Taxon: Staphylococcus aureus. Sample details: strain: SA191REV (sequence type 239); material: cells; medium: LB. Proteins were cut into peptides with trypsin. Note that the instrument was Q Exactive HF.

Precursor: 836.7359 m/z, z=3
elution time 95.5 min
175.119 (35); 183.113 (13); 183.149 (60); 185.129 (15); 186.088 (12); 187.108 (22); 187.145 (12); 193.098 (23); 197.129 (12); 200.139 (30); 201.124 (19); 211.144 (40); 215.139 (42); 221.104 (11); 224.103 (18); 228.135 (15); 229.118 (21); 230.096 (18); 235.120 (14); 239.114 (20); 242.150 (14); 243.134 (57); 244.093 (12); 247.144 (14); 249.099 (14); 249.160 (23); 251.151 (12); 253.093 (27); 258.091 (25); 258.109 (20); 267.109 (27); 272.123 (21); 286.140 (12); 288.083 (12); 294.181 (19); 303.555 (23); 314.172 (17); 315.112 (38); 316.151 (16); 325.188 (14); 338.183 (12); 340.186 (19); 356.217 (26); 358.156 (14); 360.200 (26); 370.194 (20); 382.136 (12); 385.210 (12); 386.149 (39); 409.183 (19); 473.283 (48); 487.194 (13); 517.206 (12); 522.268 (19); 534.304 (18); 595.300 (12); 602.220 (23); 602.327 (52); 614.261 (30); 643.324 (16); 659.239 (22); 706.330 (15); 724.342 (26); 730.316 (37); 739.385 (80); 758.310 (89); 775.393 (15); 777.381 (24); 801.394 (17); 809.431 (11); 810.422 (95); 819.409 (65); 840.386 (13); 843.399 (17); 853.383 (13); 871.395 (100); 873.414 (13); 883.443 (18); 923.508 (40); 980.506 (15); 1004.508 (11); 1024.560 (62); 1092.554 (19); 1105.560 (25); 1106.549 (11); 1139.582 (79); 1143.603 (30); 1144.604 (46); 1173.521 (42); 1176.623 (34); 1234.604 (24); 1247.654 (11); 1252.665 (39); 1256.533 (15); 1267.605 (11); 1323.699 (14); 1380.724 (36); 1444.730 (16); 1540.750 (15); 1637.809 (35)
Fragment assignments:
y1: 175.119
a2: 193.098
internal GAL: 242.150
internal DGV: 272.123
internal EIA: 314.172
internal PC(cam)G: 315.112
y3: 360.200
y6++: 370.194
internal EHD: 382.136
internal DGVI: 385.210
internal PC(cam)GA: 386.149
internal HDGV: 409.183
y4: 473.283
b4: 487.194
b5: 602.220
y5: 602.327
internal PC(cam)GALD: 614.261
b6: 659.239
a7: 730.316
y6: 739.385
b7: 758.310
y7: 810.422
y15++: 819.409
a8: 843.399
b8-H2O: 853.383
b8: 871.395
y8: 923.508
y9: 1024.560
y10: 1139.582
y11: 1252.665
b12: 1256.533
y12: 1323.699
y13: 1380.724
y14: 1540.750
y15: 1637.809
First choice: GYEHDGVIPC(cam)GALDTLAHEIANR [99%]
Modified residues: carbamidomethylation on C10; Chemical formula: C107H166N32O36S; Intensity explained: 50%; Bonds covered: 18 of 22; Precursor neutral mass: 2507.186 Da; Order not shown by the fragments: G1-H4, A21-N22